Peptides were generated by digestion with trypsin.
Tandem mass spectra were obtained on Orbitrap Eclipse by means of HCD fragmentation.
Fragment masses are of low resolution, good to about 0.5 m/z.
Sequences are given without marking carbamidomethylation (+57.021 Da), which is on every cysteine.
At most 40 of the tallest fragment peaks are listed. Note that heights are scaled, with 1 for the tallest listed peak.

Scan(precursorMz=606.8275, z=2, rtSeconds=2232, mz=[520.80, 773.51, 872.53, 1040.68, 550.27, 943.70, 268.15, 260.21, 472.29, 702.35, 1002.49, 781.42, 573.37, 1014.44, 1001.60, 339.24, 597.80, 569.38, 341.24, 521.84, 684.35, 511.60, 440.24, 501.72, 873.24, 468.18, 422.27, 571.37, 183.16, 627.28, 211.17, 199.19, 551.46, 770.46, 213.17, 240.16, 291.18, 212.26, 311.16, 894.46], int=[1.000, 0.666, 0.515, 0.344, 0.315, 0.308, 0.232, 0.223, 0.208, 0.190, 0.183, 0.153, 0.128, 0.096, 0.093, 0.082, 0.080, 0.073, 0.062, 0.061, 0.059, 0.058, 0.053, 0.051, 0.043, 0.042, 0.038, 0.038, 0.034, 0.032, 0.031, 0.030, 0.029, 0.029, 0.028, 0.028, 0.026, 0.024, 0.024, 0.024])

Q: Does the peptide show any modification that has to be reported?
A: No, nothing to report.

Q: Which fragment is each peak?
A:
mz,ion
260.21,y2
341.24,b4
422.27,b5-H2O
440.24,b5
472.29,y4
520.80,y10++
571.37,y11++
573.37,y5
597.80,prec-H2O++
684.35,y6-H2O
702.35,y6
773.51,y7
872.53,y8
943.70,y9
1040.68,y10

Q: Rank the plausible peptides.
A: ATPAVAETPDIK
Certainty: 0.99
Lower-ranked matches: none close

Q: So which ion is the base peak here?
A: The ion observed at m/z 520.80 is y10++. It represents the last 10 residues (PAVAETPDIK), charge 2+.

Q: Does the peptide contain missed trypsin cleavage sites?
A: No site was missed.